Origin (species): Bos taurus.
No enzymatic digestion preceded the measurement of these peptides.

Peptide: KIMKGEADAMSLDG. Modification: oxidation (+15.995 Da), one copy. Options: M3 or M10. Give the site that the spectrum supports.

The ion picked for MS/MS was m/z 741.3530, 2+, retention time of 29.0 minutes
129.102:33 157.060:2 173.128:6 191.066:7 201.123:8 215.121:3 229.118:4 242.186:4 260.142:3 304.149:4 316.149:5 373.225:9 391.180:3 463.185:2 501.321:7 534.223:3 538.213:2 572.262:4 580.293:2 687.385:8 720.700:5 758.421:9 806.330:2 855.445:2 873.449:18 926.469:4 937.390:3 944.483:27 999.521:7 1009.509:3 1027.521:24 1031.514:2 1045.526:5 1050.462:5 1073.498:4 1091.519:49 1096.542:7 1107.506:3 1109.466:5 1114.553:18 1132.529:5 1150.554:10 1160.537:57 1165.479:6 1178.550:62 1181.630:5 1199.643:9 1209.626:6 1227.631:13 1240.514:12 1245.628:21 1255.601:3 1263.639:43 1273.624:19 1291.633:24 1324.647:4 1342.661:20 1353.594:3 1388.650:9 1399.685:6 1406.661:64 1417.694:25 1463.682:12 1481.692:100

The modification sits at M10, so the peptide is KIMKGEADAM[+15.9949]SLDG. Take b3 at 373.225, b8 at 873.449 and b9 at 944.483: this evidence fits M10 and not M3.

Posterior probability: 0.99
Labelled peaks: {"191.066": "y2", "304.149": "y3", "391.180": "y4", "538.213": "y5", "1109.466": "y11", "1240.514": "y12", "1353.594": "y13", "242.186": "b2", "373.225": "b3", "501.321": "b4", "687.385": "b6", "758.421": "b7", "873.449": "b8", "944.483": "b9", "1091.519": "b10", "1178.550": "b11", "1291.633": "b12", "1406.661": "b13", "926.469": "b9-H2O", "1027.521": "b10-CH4SO", "1114.553": "b11-CH4SO", "1160.537": "b11-H2O", "1227.631": "b12-CH4SO", "1273.624": "b12-H2O", "1342.661": "b13-CH4SO", "1388.650": "b13-H2O", "1150.554": "a11", "1263.639": "a12", "1481.692": "parent", "173.128": "internal-SL-CO", "201.123": "internal-SL", "229.118": "internal-LD", "260.142": "internal-MK", "316.149": "internal-SLD", "463.185": "internal-M[+15.9949]SLD"}